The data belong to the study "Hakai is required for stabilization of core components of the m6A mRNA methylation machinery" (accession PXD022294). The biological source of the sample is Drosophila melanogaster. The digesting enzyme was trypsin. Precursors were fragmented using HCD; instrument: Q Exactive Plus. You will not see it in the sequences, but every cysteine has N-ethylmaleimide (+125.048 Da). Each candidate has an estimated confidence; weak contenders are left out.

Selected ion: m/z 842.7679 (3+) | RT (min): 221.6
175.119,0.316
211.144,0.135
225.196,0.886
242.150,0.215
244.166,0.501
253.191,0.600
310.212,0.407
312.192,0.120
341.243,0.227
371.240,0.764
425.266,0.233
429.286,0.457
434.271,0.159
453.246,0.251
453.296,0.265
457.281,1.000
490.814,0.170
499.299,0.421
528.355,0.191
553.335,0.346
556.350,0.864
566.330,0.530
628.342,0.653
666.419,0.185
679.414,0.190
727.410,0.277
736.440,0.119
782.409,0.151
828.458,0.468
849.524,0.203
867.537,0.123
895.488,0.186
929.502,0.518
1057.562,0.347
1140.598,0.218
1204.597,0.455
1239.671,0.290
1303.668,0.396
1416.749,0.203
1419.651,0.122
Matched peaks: 244.17 [y2] | 782.41 [y6] | 1419.65 [y11] | 211.14 [b2] | 453.25 [b4] | 566.33 [b5] | 679.41 [b6] | 895.49 [b8]
Proposed peptide: [Delta:H(2)C(2)]-LANQLLTDLVDNNFFYLFDPK [0.40]
Measured neutral mass: 2525.282 Da